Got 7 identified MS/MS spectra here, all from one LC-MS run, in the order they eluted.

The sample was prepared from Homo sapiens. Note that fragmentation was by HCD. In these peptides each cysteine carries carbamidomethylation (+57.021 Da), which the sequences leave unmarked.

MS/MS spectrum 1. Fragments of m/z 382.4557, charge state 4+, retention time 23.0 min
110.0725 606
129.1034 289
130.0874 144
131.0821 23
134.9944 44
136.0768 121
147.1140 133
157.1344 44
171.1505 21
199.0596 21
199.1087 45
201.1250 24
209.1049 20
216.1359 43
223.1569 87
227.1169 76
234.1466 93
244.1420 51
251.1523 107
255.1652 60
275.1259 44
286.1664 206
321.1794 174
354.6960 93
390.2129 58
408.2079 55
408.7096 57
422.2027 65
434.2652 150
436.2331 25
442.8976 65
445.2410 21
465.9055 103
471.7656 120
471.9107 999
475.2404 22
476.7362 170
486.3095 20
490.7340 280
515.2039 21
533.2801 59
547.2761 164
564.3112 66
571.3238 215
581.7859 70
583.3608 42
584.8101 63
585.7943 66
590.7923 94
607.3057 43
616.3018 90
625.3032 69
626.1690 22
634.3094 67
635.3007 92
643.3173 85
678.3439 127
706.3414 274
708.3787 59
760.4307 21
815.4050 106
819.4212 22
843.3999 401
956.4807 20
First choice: LSRPMYAHHISSK, almost certain
Modifications: none; Backbone bonds with an ion: 10 of 12; Protein: THO complex subunit 2 (THOC2, Q8NI27)
Fragment matches: H immonium = 110.0725, y1-H2O = 129.1034, y1-NH3 = 130.0874, Y immonium = 136.0768, y1 = 147.1140, b2 = 201.1250, int. AH = 209.1049, y2-H2O = 216.1359, int. HI-CO = 223.1569, y2 = 234.1466, int. SR = 244.1420, int. HI = 251.1523, int. HH = 275.1259, y5^2 = 286.1664, y3 = 321.1794, y6^2 = 354.6960, y7^2 = 390.2129, y4 = 434.2652, y11^3 = 442.8976, y12^3 = 471.9107, b9^2 = 547.2761, y5 = 571.3238, y10^2 = 585.7943, y6 = 708.3787, b7 = 819.4212, b8 = 956.4807

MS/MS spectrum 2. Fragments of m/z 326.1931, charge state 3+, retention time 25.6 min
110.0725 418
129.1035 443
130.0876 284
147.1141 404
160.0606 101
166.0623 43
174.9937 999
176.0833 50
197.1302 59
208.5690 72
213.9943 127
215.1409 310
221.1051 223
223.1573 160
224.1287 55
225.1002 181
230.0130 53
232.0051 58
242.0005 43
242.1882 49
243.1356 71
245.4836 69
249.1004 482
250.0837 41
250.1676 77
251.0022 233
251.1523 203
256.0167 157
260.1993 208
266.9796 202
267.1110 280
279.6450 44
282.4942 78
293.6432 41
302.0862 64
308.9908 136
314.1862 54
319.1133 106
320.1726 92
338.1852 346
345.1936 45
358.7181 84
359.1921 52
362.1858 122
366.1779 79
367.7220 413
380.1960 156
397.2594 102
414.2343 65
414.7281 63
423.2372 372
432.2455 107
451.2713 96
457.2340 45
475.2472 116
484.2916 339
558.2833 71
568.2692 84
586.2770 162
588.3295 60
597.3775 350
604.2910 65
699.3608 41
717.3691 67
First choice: LEHLSHIK, almost certain
Modifications: none; Backbone bonds with an ion: 7 of 7; Protein: THO complex subunit 7 (THOC7, Q6I9Y2)
Fragment matches: H immonium = 110.0725, y1-H2O = 129.1035, y1-NH3 = 130.0876, y1 = 147.1141, a2 = 215.1409, y2-H2O = 242.1882, b2 = 243.1356, y6^3 = 245.4836, y2 = 260.1993, int. HLS-H2O = 320.1726, int. HLS = 338.1852, y6-H2O^2 = 358.7181, b6^2 = 359.1921, b3-H2O = 362.1858, y6^2 = 367.7220, b3 = 380.1960, y3 = 397.2594, y7-H2O^2 = 423.2372, y7^2 = 432.2455, int. LSHI = 451.2713, int. HLSH = 475.2472, y4 = 484.2916, y5 = 597.3775, b6-H2O = 699.3608, b6 = 717.3691

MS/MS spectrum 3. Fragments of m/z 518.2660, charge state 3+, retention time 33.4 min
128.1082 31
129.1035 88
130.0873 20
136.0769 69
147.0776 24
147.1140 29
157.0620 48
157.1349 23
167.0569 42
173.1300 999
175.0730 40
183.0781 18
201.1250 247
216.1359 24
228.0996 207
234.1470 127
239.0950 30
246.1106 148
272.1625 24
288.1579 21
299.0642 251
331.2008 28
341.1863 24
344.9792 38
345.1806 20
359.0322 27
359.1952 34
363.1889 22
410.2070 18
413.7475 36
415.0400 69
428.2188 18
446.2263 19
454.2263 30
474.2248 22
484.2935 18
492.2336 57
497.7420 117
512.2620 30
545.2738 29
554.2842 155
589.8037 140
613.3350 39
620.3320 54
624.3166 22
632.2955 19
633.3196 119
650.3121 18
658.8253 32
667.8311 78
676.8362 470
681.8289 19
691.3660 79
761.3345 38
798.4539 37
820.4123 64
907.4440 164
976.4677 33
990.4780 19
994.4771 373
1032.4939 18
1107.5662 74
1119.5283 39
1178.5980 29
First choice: SLSSALSSEAKEESK, almost certain
Modifications: none; Backbone bonds with an ion: 13 of 14; Protein: THO complex subunit 6 (THOC6, Q86W42)
Fragment matches: y1-H2O = 129.1035, y1-NH3 = 130.0873, int. SS-CO = 147.0776, y1 = 147.1140, int. SS-H2O = 157.0620, a2 = 173.1300, int. SS = 175.0730, b2 = 201.1250, y2-H2O = 216.1359, int. SSA-H2O = 228.0996, y2 = 234.1470, int. SSA = 246.1106, int. SAL = 272.1625, b3 = 288.1579, y3-H2O = 345.1806, int. LSSA = 359.1952, y3 = 363.1889, b5-H2O = 428.2188, b5 = 446.2263, y8^2 = 454.2263, y4-H2O = 474.2248, y4 = 492.2336, y9^2 = 497.7420, parent-H2O^3 = 512.2620, y10-H2O^2 = 545.2738, y10^2 = 554.2842, y11^2 = 589.8037, y5 = 620.3320, y12-H2O^2 = 624.3166, y12^2 = 633.3196, y13-H2O^2 = 667.8311, y13^2 = 676.8362, y6 = 691.3660, y7 = 820.4123, y8 = 907.4440, y9-H2O = 976.4677, y9 = 994.4771, y10 = 1107.5662, y11 = 1178.5980

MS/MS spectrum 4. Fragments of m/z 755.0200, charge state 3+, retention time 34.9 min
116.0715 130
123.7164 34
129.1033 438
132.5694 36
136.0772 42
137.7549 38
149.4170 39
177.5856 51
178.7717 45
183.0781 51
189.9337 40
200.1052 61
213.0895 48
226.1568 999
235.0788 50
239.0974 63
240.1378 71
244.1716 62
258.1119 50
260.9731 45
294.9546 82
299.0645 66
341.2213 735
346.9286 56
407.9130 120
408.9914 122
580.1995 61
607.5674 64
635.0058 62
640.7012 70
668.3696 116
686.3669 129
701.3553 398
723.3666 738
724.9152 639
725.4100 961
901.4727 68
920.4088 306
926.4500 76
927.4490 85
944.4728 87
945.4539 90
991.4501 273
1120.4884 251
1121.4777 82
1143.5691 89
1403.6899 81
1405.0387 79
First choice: EKLSEVEEAQEASM(ox)ETDPKP, highly likely
Modifications: oxidation on M14; Backbone bonds with an ion: 8 of 19; Protein: THO complex subunit 7 (THOC7, Q6I9Y2)
Fragment matches: y1 = 116.0715, y2-H2O = 226.1568, b2-H2O = 240.1378, y2 = 244.1716, y3 = 341.2213, b6-H2O = 668.3696, b6 = 686.3669, y8 = 920.4088, b8-H2O = 926.4500, b8-NH3 = 927.4490, b8 = 944.4728, y9 = 991.4501, y10 = 1120.4884, b10 = 1143.5691

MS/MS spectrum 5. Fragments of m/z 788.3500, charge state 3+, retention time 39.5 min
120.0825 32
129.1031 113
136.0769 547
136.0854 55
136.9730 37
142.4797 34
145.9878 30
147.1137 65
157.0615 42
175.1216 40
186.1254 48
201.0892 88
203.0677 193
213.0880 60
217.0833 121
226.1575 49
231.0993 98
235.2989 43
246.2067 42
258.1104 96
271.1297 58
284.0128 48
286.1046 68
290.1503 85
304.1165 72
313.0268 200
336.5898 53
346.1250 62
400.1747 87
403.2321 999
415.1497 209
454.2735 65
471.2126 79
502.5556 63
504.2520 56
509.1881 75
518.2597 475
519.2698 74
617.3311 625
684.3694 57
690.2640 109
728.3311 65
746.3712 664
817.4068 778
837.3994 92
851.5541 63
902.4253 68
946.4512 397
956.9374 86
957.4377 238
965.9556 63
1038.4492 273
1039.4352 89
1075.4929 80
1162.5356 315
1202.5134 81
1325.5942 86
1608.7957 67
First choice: SDTEQEGKYYSEEAEVDLRD, almost certain
Modifications: none; Backbone bonds with an ion: 14 of 19; Protein: THO complex subunit 5 (THOC5, Q13769)
Fragment matches: Y immonium = 136.0769, int. GK = 186.1254, int. EA = 201.0892, b2 = 203.0677, int. TE-H2O = 213.0880, int. DT = 217.0833, int. TE = 231.0993, int. EQ = 258.1104, b3-H2O = 286.1046, y2 = 290.1503, b3 = 304.1165, int. DTE = 346.1250, y3 = 403.2321, b4-H2O = 415.1497, int. YSEE = 509.1881, y4 = 518.2597, y5 = 617.3311, b6 = 690.2640, y6 = 746.3712, y7 = 817.4068, y14^2 = 837.3994, y8 = 946.4512, y16-H2O^2 = 956.9374, y16-NH3^2 = 957.4377, y16^2 = 965.9556, b9 = 1038.4492, y9 = 1075.4929, y10 = 1162.5356, y11 = 1325.5942

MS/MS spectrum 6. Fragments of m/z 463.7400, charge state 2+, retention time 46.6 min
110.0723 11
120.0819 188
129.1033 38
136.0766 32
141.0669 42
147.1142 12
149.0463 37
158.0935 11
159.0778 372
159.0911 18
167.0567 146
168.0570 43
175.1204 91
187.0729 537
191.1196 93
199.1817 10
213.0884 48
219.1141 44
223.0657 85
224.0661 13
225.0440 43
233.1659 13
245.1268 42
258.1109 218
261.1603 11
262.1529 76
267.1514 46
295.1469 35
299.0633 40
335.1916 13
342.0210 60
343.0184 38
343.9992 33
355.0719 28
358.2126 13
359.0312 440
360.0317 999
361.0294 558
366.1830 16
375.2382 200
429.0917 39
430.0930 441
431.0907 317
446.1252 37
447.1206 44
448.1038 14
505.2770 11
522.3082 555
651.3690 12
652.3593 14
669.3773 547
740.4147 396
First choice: DAAFFLSR, highly likely
Modifications: none; Backbone bonds with an ion: 6 of 7; Protein: THO complex subunit 2 (THOC2, Q8NI27)
Fragment matches: F immonium = 120.0819, y1-NH3 = 158.0935, a2 = 159.0778, y1 = 175.1204, b2 = 187.0729, int. AF-CO = 191.1196, int. AF = 219.1141, int. FL-CO = 233.1659, y2-NH3 = 245.1268, b3 = 258.1109, int. FL = 261.1603, y2 = 262.1529, int. FF-CO = 267.1514, int. FF = 295.1469, y5^2 = 335.1916, y3-NH3 = 358.2126, int. AFF = 366.1830, y3 = 375.2382, y4-NH3 = 505.2770, y4 = 522.3082, y5-H2O = 651.3690, y5 = 669.3773, y6 = 740.4147

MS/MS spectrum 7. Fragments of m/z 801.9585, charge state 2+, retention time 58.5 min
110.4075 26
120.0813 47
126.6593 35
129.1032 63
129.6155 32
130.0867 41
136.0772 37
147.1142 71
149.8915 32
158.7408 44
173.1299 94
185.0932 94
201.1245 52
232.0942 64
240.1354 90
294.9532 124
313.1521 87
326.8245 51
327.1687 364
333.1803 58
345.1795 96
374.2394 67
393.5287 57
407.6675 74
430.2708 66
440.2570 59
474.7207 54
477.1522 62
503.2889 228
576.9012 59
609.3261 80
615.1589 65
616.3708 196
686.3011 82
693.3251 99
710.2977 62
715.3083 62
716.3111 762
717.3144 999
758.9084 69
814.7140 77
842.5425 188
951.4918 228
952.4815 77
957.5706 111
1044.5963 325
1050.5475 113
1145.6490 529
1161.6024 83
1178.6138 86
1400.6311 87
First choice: LSGSITSDLILENIK, almost certain
Modifications: none; Backbone bonds with an ion: 10 of 14; Protein: THO complex subunit 2 (THOC2, Q8NI27)
Fragment matches: y1-H2O = 129.1032, y1-NH3 = 130.0867, y1 = 147.1142, a2 = 173.1299, b2 = 201.1245, int. SGS = 232.0942, b3-H2O = 240.1354, b4-H2O = 327.1687, b4 = 345.1795, y3 = 374.2394, b5-H2O = 440.2570, y4 = 503.2889, y5 = 616.3708, y7 = 842.5425, y8 = 957.5706, y9 = 1044.5963, y10 = 1145.6490